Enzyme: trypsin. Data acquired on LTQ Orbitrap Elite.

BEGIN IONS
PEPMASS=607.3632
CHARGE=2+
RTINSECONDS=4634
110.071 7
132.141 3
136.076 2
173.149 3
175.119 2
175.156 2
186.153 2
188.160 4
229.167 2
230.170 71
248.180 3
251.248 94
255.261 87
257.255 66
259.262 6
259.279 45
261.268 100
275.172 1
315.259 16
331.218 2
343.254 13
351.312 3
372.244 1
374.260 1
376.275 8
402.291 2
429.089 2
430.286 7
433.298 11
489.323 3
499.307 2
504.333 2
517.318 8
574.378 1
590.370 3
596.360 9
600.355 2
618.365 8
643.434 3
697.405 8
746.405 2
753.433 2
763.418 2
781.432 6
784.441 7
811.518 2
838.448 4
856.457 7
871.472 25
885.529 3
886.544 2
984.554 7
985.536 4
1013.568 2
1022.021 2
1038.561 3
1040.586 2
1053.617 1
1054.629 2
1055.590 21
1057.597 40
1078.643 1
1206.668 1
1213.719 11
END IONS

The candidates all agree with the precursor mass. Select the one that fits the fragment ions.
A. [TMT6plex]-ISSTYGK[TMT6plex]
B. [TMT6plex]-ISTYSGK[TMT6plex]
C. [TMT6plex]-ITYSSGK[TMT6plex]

Choose A, [TMT6plex]-ISSTYGK[TMT6plex]. Number of matched b and y ions: 12 for A, 8 for B and 6 for C.

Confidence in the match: high
Interpreted peaks:
376.275 → y1 +K[TMT6plex]
433.298 → y2 +G
596.360 → y3 +Y
697.405 → y4 +T
784.441 → y5 +S
871.472 → y6 +S
343.254 → b1 +[TMT6plex]-I
430.286 → b2 +S
517.318 → b3 +S
618.365 → b4 +T
781.432 → b5 +Y
838.448 → b6 +G
499.307 → b3-H2O
600.355 → b4-H2O
763.418 → b5-H2O
315.259 → a1
402.291 → a2
489.323 → a3
590.370 → a4
753.433 → a5
1213.719 → p
136.076 → imm. Y
230.170 → tag ion